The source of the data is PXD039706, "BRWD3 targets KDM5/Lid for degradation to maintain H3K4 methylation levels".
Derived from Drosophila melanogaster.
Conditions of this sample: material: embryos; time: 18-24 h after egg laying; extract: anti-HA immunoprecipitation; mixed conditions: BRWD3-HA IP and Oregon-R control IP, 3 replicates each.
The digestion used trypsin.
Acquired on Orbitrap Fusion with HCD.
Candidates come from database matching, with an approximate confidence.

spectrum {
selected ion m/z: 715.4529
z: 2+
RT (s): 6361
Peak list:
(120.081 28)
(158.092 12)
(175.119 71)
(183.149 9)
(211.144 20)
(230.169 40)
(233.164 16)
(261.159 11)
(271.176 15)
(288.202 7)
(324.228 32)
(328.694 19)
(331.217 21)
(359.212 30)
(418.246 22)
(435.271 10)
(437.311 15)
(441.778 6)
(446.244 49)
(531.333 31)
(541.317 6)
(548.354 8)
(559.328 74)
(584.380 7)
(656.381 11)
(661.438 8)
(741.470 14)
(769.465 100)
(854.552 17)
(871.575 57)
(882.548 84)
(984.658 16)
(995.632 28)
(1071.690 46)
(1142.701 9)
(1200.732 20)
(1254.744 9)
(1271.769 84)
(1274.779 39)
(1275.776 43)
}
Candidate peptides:
1) [+229.1629]-ESLPLLIFLR: 0.99
Elemental formula: C66[13C]4H117N14[15N]O16 | Monoisotopic mass: 1428.8907 Da | Explained intensity: 79% | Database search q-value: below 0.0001 | Neutral mass: 1428.891 Da
Ion assignments:
175.12: y1
288.20: y2
435.27: y3
548.35: y4
661.44: y5
871.58: y7
984.66: y8
1071.69: y9
359.21: b1
446.24: b2
559.33: b3
656.38: b4
769.47: b5
882.55: b6
995.63: b7
1142.70: b8
158.09: y1-NH3
271.18: y2-NH3
854.55: y7-NH3
541.32: b3-H2O
418.25: a2
531.33: a3
741.47: a5
183.15: int. LP-CO
211.14: int. LP
233.16: int. IF-CO
261.16: int. IF
324.23: int. LPL
437.31: int. LPLL
584.38: int. PLLIF
120.08: imm(F)
230.17: cleaved tag